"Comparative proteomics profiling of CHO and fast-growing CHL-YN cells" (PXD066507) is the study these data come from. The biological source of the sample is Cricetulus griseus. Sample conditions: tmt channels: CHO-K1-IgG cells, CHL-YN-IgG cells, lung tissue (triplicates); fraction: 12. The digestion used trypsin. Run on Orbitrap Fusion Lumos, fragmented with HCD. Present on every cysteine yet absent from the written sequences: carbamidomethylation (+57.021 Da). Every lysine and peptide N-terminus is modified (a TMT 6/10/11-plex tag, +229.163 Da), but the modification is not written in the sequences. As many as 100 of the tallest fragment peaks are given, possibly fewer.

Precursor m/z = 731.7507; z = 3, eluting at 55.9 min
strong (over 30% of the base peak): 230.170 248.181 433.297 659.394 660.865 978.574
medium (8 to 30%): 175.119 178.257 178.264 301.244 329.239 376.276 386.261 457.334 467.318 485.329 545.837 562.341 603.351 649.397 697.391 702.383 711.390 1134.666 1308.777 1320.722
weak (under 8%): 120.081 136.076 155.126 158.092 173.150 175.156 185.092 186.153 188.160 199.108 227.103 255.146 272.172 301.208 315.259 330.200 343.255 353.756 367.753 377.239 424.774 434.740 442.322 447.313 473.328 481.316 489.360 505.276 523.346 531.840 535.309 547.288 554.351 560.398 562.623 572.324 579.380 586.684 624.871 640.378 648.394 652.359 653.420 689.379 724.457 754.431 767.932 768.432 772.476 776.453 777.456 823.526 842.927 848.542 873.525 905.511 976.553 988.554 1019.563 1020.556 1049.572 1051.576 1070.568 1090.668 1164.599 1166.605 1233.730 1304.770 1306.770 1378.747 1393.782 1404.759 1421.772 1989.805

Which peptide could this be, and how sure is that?
FKNLEDDTLPEGK [confident]

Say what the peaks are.
376.276 = y1 | 433.297 = y2 | 562.341 = y3 | 659.394 = y4 | 330.200 = y4^2 | 772.476 = y5 | 873.525 = y6 | 988.554 = y7 | 377.239 = b1 | 367.753 = b2^2 | 848.542 = b3 | 424.774 = b3^2 | 481.316 = b4^2 | 1090.668 = b5 | 545.837 = b5^2 | 603.351 = b6^2 | 1320.722 = b7 | 660.865 = b7^2 | 1421.772 = b8 | 711.390 = b8^2 | 767.932 = b9^2 | 702.383 = b8-18^2 | 1393.782 = a8 | 120.081 = immonium F | 230.170 = cleaved tag | 768.432 = b9^2 13C

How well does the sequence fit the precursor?
With a calculated m/z of 731.7505, the error comes to +0.2 ppm.

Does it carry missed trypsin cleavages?
Missed cleavages: 1; C-terminal to K2.

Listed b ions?
b1, b2, b3, b4, b5, b6, b7, b8 and b9.

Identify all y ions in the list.
y1, y2, y3, y4, y5, y6 and y7.